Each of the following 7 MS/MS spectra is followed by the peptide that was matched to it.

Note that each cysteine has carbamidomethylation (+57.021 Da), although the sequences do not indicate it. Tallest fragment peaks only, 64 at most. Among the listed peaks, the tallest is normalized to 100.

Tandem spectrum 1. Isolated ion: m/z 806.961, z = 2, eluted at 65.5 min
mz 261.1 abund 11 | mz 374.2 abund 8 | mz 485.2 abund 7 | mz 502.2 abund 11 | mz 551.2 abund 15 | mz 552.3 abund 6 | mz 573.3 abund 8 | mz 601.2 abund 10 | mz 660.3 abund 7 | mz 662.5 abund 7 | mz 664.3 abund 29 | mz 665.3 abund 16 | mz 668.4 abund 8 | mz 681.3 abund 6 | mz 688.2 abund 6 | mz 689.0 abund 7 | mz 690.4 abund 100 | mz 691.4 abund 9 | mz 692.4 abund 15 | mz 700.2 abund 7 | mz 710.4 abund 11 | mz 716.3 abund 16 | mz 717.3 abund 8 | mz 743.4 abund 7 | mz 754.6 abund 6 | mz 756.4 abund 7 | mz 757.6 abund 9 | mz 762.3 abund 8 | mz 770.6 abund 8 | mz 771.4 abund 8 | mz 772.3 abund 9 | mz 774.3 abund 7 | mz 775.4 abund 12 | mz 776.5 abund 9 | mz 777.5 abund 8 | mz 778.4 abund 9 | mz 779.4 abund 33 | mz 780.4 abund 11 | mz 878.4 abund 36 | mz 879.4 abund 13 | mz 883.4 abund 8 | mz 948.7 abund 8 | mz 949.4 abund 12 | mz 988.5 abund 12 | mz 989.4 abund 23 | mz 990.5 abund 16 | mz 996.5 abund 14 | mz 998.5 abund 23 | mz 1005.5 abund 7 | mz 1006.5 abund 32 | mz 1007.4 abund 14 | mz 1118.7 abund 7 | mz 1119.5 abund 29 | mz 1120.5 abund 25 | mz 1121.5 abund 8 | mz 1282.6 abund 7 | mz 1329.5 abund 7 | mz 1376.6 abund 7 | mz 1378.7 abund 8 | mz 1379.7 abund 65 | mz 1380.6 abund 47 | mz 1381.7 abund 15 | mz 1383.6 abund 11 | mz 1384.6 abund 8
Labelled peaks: 551.2 [y(6)]; 664.3 [y(7) +I]; 779.4 [y(8) +D]; 878.4 [y(9) +V]; 1006.5 [y(10) +Q]; 1282.6 [y(12) +YI]; 1379.7 [y(13) +P]; 690.4 [y(13) 2+]; 756.4 [y(14) 2+ +K[+4.0251]]; 949.4 [b(8)]; 762.3 [y(8)-NH3]; 988.5 [y(10)-H2O]; 989.4 [y(10)-NH3]; 1119.5 [y(11) or b(10)]; 552.3 [y(6) M+1]; 665.3 [y(7) M+1]; 780.4 [y(8) M+1]; 879.4 [y(9) M+1]; 990.5 [y(10)-NH3 M+1]; 1007.4 [y(10) M+1]; 1380.6 [y(13) M+1]
Sequences that fit: {"TK[+4.0251]PYIQVDIGGGQTK[+4.0251]": "almost certain"}

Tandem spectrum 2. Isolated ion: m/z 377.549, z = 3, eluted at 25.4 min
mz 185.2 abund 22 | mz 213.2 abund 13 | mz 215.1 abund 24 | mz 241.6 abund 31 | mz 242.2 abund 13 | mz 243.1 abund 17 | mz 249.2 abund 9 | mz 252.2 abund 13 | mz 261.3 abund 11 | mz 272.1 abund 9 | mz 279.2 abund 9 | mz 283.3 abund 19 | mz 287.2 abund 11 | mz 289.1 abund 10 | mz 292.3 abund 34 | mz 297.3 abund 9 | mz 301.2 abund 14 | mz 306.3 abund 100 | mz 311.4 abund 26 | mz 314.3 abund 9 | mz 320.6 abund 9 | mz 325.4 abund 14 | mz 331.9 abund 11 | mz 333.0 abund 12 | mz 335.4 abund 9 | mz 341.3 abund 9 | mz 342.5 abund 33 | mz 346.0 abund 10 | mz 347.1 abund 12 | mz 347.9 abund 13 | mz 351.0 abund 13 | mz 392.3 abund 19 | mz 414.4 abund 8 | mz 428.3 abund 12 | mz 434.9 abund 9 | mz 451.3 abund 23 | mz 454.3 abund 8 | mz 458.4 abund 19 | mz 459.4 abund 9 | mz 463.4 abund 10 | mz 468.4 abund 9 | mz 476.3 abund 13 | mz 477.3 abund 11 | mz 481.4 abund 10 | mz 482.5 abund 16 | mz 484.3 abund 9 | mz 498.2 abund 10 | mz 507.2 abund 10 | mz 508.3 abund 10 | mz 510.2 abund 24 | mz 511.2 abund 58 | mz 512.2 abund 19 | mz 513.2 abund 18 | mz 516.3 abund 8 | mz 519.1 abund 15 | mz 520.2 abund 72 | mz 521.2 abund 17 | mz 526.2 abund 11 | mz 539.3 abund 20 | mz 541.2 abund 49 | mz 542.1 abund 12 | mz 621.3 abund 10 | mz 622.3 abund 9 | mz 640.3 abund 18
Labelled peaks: 279.2 [y(2) +QK[+4.0251]]; 392.3 [y(3) +L]; 463.4 [y(4) +A]; 520.2 [y(5) +G]; 621.3 [y(6) +T]; 311.4 [y(6) 2+]; 516.3 [y(9) 2+ +HCI]; 510.2 [b(4)]; 306.3 [b(5) 2+ +T]; 521.2 [y(5) M+1]
Sequences that fit: {"VHCITGALQK[+4.0251]": "almost certain"}

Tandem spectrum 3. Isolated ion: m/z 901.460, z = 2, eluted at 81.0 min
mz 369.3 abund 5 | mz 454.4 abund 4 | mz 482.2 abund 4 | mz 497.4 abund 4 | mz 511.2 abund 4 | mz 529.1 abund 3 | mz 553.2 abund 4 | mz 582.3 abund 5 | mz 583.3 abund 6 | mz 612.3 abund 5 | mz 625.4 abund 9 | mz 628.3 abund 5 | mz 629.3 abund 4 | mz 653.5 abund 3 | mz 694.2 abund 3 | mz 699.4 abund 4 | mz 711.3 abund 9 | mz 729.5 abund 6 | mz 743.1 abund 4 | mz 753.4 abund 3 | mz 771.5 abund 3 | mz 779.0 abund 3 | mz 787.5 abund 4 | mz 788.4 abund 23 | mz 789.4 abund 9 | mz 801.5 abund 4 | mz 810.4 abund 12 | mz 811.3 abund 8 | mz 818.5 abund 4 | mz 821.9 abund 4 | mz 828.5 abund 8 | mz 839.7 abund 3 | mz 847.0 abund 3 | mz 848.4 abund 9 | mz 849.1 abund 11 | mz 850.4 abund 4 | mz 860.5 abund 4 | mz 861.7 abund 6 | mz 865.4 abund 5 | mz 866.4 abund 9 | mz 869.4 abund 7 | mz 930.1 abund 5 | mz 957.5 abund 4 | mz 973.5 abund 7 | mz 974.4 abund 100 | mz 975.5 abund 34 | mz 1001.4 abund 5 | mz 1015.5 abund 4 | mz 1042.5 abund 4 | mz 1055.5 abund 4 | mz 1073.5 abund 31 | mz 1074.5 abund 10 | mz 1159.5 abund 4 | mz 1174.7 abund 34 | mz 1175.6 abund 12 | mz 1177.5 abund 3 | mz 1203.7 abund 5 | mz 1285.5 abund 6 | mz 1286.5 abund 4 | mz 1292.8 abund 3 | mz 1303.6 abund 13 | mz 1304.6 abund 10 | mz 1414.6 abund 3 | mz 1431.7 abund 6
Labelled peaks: 369.3 [y(3) +TIK[+8.0142]]; 497.4 [y(4) +Q]; 625.4 [y(5) +Q]; 788.4 [y(6) +Y]; 974.4 [y(8) +AD]; 1073.5 [y(9) +V]; 1174.7 [y(10) +T]; 1303.6 [y(11) +E]; 1431.7 [y(12) +Q]; 787.5 [y(14) 2+ +AA]; 628.3 [b(6)]; 828.5 [b(8) +TV]; 1177.5 [b(11) +ADY]; 771.5 [y(6)-NH3]; 957.5 [y(8)-NH3]; 1055.5 [y(9)-H2O]; 1414.6 [y(12)-NH3]; 482.2 [b(5)-NH3]; 711.3 [b(7)-H2O]; 810.4 [b(8)-H2O]; 1159.5 [b(11)-H2O]; 789.4 [y(6) M+1]; 975.5 [y(8) M+1]; 1074.5 [y(9) M+1]; 1175.6 [y(10) M+1]; 1304.6 [y(11) M+1]
Sequences that fit: {"VEAAQETVADYQQTIK[+8.0142]": "almost certain"}

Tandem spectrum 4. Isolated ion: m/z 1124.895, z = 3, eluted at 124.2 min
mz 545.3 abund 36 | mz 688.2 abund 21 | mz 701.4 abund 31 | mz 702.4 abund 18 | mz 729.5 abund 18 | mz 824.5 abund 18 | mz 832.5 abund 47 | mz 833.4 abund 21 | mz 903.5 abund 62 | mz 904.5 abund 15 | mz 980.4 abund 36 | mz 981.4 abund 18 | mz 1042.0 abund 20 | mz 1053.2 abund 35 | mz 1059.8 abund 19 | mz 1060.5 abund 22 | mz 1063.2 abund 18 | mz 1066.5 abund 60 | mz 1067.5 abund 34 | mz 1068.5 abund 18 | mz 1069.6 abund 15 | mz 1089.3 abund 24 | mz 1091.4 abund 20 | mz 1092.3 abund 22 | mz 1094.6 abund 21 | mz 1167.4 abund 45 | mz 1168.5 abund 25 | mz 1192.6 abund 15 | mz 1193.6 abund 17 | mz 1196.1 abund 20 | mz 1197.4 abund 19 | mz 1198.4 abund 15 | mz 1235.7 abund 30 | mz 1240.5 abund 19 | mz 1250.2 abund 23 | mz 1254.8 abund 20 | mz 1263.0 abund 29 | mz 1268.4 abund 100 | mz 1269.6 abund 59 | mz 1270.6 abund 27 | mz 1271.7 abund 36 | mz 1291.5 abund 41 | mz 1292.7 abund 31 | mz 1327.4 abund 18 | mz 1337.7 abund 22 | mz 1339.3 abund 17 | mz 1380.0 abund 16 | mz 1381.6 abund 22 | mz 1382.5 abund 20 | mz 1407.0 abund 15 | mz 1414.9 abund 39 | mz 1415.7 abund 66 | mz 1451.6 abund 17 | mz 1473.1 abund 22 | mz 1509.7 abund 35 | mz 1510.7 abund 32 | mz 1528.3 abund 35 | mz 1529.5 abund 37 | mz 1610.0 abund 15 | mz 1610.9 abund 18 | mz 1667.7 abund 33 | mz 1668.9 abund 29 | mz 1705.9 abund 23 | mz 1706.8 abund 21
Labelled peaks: 545.3 [y(4)]; 701.4 [y(6) +GV]; 832.5 [y(7) +M]; 903.5 [y(8) +A]; 1066.5 [y(9) +Y]; 1167.4 [y(10) +T]; 1268.4 [y(11) +T]; 1381.6 [y(12) +L]; 1509.7 [y(13) +Q]; 1705.9 [y(15) +PV]; 1091.4 [y(19) 2+]; 1197.4 [y(21) 2+ +PD]; 1254.8 [y(22) 2+ +D]; 980.4 [b(10)]; 1192.6 [b(12) +PD]; 1291.5 [b(13) +V]; 1451.6 [b(14) +C]; 1667.7 [b(16) +TD]; 1053.2 [b(20) 2+]; 1235.7 [b(23) 2+ +TTY]; 1528.3 [b(29) 2+]; 1610.0 [b(30) 2+ +Y]; 1060.5 [b(11)-NH3]; 1094.6 [b(21)-H2O 2+]; 1414.9 [y(25) 2+ or b(27) 2+]; 702.4 [y(6) M+1]; 833.4 [y(7) M+1]; 904.5 [y(8) M+1]; 981.4 [b(10) M+1]; 1067.5 [y(9) M+1]; 1168.5 [y(10) M+1]; 1269.6 [y(11) M+1]; 1292.7 [b(13) M+1]; 1382.5 [y(12) M+1]; 1510.7 [y(13) M+1]; 1706.8 [y(15) M+1]
Sequences that fit: {"GAVTSEALK[+8.0142]DPDVCTDPVQLTTYAMGVNIYK[+8.0142]": "almost certain"}

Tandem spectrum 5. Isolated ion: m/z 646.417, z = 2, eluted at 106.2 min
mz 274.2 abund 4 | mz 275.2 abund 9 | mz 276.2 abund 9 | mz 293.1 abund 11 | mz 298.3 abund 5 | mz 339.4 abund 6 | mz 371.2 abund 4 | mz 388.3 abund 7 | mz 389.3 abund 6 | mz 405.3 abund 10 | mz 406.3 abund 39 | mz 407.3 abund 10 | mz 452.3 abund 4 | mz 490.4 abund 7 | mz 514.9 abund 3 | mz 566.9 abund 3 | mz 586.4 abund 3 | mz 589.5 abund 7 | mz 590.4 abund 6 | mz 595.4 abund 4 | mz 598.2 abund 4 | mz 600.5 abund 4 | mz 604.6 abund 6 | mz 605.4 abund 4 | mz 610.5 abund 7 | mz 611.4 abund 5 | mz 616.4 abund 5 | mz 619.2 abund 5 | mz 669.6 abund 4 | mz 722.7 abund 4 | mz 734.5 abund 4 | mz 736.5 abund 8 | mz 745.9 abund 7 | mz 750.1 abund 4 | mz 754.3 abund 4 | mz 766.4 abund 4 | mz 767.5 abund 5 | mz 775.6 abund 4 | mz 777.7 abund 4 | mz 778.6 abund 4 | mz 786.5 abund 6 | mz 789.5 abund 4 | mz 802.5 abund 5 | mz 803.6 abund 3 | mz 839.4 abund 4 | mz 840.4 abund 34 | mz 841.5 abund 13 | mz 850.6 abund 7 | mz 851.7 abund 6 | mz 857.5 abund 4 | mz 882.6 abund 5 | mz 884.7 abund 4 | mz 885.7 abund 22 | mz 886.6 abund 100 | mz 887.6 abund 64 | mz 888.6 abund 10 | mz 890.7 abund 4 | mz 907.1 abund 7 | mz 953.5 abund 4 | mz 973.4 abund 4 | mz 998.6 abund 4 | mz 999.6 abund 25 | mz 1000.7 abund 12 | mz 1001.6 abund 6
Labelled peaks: 490.4 [y(4)]; 789.5 [y(7) +ALD]; 886.6 [y(8) +P]; 999.6 [y(9) +I]; 293.1 [b(2) +CK[+4.0251]]; 406.3 [b(3) +I]; 802.5 [b(7)]; 275.2 [b(2)-H2O]; 276.2 [b(2)-NH3]; 388.3 [b(3)-H2O]; 407.3 [b(3) M+1]; 803.6 [b(7) M+1]; 887.6 [y(8) M+1]; 1000.7 [y(9) M+1]
Sequences that fit: {"CK[+4.0251]IPALDLLIK[+4.0251]": "almost certain"}

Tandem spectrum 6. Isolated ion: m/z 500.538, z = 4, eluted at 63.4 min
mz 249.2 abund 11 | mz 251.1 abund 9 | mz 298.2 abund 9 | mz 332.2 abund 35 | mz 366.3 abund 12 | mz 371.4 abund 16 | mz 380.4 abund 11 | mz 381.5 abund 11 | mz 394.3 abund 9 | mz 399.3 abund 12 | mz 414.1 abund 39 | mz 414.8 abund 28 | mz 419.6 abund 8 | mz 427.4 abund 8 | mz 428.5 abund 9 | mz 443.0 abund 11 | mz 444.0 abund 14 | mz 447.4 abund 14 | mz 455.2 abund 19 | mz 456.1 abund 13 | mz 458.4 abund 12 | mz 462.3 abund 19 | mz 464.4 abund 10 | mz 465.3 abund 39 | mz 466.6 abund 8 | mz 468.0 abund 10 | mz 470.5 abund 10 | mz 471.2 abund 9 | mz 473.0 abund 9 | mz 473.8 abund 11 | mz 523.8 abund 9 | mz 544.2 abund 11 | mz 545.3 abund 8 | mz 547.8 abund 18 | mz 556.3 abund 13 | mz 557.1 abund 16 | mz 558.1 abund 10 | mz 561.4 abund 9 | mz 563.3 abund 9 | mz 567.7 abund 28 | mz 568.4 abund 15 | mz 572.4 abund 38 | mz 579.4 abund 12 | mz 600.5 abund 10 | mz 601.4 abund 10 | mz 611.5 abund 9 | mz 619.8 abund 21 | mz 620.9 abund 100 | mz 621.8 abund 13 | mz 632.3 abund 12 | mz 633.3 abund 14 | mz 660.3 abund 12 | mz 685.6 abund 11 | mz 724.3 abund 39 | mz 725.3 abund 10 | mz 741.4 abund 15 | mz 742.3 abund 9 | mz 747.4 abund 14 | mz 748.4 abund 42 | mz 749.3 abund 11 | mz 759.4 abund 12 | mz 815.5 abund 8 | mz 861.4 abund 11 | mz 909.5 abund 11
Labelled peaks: 332.2 [y(2) +FR[+10.0083]]; 544.2 [y(4) +PD]; 523.8 [y(9) 2+]; 572.4 [y(10) 2+ +P]; 620.9 [y(11) 2+ +P]; 298.2 [b(3) +TPV]; 660.3 [b(6) +PEK[+8.0142]]; 759.4 [b(7) +V]; 380.4 [b(7) 2+]; 447.4 [y(3) or y(12) 3+]
Sequences that fit: {"TPVPEK[+8.0142]VPPPK[+8.0142]PATPDFR[+10.0083]": "almost certain"}

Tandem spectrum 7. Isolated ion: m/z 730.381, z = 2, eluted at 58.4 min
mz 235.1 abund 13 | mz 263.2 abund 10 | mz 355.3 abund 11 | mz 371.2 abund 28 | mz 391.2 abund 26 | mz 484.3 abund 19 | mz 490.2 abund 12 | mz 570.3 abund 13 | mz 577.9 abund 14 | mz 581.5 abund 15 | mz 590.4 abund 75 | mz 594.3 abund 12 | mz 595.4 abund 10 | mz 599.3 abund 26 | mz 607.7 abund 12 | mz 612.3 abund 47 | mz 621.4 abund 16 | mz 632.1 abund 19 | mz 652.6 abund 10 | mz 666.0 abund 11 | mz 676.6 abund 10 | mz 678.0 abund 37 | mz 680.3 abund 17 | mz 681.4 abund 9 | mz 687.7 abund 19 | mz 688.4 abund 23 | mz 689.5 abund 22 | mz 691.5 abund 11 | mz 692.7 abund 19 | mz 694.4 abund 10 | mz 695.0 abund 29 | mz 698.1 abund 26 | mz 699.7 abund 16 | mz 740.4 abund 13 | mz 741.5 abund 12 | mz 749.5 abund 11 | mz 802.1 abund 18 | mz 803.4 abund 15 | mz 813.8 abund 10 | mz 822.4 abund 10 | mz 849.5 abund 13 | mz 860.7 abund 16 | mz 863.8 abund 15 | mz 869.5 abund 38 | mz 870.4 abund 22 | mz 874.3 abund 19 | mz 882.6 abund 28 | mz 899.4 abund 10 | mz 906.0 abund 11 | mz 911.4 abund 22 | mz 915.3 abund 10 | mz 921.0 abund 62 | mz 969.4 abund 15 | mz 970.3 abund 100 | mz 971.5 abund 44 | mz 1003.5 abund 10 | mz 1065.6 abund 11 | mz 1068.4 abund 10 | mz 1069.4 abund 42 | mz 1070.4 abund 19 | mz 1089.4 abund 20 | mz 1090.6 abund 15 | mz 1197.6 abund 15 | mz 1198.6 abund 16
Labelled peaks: 371.2 [y(3) +SEK[+8.0142]]; 484.3 [y(4) +I]; 612.3 [y(5) +Q]; 740.4 [y(6) +Q]; 869.5 [y(7) +E]; 970.3 [y(8) +T]; 1069.4 [y(9) +V]; 1197.6 [y(10) +Q]; 599.3 [y(10) 2+]; 263.2 [b(2) +VY]; 391.2 [b(3) +Q]; 490.2 [b(4) +V]; 594.3 [y(5)-H2O]; 590.4 [y(10)-H2O 2+]; 235.1 [a(2)]; 870.4 [y(7) M+1]; 971.5 [y(8) M+1]; 1070.4 [y(9) M+1]
Sequences that fit: {"VYQVTEQQISEK[+8.0142]": "almost certain"}

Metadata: The sample was taken from Homo sapiens. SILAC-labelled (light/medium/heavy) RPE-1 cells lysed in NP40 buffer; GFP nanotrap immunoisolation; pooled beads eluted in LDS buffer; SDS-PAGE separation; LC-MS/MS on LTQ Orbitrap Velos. Sample details: strain: RPE-1; material: cell lysate; extract: GFP nanotrap immunoprecipitation; silac channels: GFP (light), GFP-SNX3 (medium), GFP-SNX12 (heavy). For digestion, trypsin was used. Spectra from LTQ Orbitrap Velos, fragmentation method CID. MS2 resolution: low (0.5 m/z tolerance).